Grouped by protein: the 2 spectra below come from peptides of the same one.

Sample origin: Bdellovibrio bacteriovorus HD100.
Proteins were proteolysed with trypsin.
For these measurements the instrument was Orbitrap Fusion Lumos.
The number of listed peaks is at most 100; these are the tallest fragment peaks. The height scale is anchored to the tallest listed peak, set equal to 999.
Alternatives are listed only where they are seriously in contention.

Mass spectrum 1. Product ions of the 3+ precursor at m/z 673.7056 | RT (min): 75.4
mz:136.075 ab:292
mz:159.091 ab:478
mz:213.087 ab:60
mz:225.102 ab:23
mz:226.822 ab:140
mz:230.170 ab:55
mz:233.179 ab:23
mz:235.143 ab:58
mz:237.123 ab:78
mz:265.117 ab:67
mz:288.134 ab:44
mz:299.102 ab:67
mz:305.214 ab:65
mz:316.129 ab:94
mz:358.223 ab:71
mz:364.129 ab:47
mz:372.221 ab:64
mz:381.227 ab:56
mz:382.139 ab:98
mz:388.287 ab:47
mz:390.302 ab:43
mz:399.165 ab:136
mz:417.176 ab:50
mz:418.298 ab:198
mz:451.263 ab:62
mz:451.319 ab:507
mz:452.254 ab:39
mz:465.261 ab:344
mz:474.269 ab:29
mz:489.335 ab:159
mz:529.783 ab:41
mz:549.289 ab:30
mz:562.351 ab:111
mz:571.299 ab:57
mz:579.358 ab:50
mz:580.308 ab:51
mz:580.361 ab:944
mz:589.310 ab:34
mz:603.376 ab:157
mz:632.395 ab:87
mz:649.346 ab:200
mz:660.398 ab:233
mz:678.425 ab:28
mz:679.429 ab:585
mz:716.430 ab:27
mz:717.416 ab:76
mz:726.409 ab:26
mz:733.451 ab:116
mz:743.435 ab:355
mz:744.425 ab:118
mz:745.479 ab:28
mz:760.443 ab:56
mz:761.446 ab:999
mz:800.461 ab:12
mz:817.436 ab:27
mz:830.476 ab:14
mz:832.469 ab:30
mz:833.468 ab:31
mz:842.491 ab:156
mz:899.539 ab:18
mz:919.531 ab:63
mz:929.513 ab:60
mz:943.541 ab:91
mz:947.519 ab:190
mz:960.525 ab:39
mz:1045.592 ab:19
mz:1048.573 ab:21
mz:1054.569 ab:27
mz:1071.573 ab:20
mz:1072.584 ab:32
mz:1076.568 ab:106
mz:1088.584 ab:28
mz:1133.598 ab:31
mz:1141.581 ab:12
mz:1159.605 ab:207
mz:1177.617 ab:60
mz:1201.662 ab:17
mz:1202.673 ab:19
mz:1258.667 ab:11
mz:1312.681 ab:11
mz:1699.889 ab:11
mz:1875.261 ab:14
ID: [TMTpro]-LANGTWETYVEK[TMTpro]
P(correct): 0.99
Interpreted peaks:
- 761.446: b5
- 580.361: y2
- 679.429: y3
- 451.319: y1
- 159.091: immonium W
- 743.435: b5-H2O
- 136.075: immonium Y
- 660.398: b4
- 1159.605: b8-H2O
- 418.298: b1
- 947.519: b6
- 489.335: b2
- 603.376: b3
- 842.491: y4
- 399.165: internal TWE-H2O
- 744.425: b5-NH3
- 733.451: a5
- 562.351: y2-H2O
- 1076.568: b7
- 316.129: internal WE
- 943.541: y5
- 237.123: internal TY-CO
- 265.117: internal TY
- 305.214: tag ion
- 919.531: a6
- 1177.617: b8
- 929.513: b6-H2O
- 417.176: internal TWE
- 288.134: internal TW
- 390.302: a1
- 1072.584: y6
- 1054.569: y6-H2O
- 1048.573: a7
- 1258.667: y7

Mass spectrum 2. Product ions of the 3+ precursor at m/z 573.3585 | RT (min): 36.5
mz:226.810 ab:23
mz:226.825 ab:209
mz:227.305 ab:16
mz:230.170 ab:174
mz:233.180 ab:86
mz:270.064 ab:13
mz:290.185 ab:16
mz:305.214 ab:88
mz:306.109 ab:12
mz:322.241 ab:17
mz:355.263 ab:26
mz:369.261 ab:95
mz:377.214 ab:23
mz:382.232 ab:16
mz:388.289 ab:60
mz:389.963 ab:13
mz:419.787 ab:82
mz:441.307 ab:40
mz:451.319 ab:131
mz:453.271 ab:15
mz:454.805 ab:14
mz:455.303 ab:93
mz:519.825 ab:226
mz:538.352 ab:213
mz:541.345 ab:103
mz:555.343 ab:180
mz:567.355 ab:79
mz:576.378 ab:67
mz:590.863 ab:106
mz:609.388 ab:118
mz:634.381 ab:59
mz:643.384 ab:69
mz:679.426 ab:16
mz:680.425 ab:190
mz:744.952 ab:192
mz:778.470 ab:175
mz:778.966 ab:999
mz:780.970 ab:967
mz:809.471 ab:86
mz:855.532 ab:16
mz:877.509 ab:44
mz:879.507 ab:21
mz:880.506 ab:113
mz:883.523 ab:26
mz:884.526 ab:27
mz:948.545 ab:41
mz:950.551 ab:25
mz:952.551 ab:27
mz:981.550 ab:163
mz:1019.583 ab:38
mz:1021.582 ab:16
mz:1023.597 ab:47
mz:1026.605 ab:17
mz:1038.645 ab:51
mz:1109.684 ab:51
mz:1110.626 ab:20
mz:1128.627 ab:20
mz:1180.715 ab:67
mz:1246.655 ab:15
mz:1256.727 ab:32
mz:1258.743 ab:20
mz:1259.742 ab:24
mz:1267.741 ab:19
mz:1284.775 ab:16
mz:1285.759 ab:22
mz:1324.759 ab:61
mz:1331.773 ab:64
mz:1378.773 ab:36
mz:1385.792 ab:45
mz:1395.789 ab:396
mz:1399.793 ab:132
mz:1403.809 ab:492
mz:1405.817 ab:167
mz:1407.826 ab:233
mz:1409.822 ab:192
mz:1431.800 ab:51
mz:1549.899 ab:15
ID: [TMTpro]-K[TMTpro]TAEAASK[TMTpro]
P(correct): 0.99
Interpreted peaks:
- 519.825: b4 2+
- 538.352: y2
- 680.425: y4
- 555.343: b5 2+
- 981.550: y7
- 451.319: y1
- 609.388: y3
- 880.506: y6
- 590.863: b6 2+
- 369.261: b1 2+
- 455.303: b3 2+
- 305.214: tag ion
- 809.471: y5
- 419.787: b2 2+
- 567.355: precursor-H2O 3+
- 1180.715: b6
- 634.381: b7 2+
- 1038.645: b4
- 1109.684: b5
- 1267.741: b7

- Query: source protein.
  Uncharacterized protein (Bd2932, Q6MJ51).

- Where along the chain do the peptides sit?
  LANGTWETYVEK (622-633), KTAEAASK (926-933).

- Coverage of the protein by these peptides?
  20 of 1051 residues; coverage 2%.